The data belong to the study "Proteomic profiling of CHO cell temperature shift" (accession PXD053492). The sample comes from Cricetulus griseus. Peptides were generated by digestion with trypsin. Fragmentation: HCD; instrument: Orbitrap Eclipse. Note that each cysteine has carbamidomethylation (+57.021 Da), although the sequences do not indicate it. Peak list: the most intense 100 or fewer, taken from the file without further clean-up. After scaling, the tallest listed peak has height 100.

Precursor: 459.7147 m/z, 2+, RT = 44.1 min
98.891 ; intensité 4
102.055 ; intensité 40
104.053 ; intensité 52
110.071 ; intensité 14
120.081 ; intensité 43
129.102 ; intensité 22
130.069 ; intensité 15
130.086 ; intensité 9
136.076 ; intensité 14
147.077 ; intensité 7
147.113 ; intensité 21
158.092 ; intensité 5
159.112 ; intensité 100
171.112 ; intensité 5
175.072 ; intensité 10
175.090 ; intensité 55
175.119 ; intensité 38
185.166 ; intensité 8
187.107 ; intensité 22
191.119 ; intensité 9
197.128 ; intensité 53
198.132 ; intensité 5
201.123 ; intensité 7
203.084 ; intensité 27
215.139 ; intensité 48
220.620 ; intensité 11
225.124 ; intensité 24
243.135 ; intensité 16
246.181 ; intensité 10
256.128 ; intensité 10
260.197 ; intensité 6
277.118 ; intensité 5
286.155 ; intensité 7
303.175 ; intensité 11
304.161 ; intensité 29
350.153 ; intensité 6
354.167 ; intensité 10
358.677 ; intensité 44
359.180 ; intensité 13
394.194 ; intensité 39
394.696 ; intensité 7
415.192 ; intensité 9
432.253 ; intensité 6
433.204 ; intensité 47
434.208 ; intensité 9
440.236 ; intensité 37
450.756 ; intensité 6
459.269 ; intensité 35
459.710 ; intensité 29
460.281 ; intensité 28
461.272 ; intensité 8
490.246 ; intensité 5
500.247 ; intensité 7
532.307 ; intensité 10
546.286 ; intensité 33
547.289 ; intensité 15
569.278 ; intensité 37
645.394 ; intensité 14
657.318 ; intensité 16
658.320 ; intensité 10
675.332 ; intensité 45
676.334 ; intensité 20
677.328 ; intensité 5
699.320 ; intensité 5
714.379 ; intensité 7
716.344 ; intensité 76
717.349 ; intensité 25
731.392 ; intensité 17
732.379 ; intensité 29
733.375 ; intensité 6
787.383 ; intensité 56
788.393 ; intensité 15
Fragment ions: 175.119 [y1] | 303.175 [y2] | 440.236 [y3] | 569.278 [y4] | 716.344 [y5] | 358.677 [y5++] | 787.383 [y6] | 394.194 [y6++] | 203.084 [b2] | 350.153 [b3] | 158.092 [y1-NH3] | 699.320 [y5-NH3] | 175.090 [a2] | 277.118 [int(FE)] | 102.055 [immonium E] | 104.053 [immonium M] | 110.071 [immonium H] | 120.081 [immonium F] | 359.180 [y5++ isotope] | 394.696 [y6++ isotope] | 717.349 [y5 isotope] | 788.393 [y6 isotope]
Sequences that fit:
1. MAFEHQR [0.99]
Monoisotopic mass: 917.4178 Da | Precursor error: -3.2 ppm | Intensity explained: 42% | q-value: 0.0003 | Neutral mass: 917.415 Da | Specificity: one end was not made by the enzyme